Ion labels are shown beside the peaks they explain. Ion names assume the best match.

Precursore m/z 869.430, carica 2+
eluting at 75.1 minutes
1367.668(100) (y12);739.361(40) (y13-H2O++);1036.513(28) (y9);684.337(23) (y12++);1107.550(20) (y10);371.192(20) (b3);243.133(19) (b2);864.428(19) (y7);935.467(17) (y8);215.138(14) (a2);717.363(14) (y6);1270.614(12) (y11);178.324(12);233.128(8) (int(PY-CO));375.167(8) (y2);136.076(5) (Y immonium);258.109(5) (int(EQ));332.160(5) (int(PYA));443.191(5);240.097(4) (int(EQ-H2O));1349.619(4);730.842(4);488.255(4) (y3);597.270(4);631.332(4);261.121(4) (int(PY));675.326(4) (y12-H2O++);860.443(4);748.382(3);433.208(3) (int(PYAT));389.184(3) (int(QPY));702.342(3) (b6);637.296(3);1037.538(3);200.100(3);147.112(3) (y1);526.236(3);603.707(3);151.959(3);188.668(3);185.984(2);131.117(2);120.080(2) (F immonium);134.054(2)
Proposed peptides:
1. LEQPYATAFGTALC[Nethylmaleimide]K (prob. 99%)
PTMs: N-ethylmaleimide on C14
Neutral mass: 1736.845 Da

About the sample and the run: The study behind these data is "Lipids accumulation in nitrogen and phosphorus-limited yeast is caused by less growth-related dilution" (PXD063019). Species in the dataset: Yarrowia lipolytica and Rhodotorula toruloides. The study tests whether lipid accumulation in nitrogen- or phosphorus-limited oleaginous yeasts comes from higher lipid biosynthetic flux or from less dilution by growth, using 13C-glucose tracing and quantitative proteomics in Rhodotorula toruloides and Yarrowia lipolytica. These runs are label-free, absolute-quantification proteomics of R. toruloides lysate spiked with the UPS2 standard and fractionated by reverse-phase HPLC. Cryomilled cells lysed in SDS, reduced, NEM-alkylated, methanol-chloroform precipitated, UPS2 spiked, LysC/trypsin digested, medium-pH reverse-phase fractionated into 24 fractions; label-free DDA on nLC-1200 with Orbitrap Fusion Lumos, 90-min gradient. Protein cleavage by trypsin. Acquired with HCD fragmentation.